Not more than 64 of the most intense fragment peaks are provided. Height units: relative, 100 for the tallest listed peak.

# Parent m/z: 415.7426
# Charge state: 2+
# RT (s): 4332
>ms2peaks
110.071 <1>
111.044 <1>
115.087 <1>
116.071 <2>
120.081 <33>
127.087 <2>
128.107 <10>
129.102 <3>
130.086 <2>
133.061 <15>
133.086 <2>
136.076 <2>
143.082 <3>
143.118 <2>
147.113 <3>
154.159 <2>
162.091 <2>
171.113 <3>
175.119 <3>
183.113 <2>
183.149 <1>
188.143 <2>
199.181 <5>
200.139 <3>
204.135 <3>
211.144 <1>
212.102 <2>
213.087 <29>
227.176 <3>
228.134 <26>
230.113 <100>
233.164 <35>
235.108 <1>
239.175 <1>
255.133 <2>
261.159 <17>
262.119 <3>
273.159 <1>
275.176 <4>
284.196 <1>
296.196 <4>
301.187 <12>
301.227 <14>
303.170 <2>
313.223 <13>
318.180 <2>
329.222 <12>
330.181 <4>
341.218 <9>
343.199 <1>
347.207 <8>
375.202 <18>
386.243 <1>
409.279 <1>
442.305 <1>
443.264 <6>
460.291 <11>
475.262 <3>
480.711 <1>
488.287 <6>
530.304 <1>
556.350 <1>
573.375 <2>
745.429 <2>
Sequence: QTILAER - 75%; alternatively something else - 25%
Precursor neutral mass: 829.471 Da
Peak annotations:
175.12	y1
375.20	y3
488.29	y4
301.19	y5++
230.11	b2
343.20	b3
212.10	b2-H2O
213.09	b2-NH3

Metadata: Organism: Drosophila melanogaster. Protease used: trypsin. Precursors were fragmented using HCD; instrument: Q Exactive.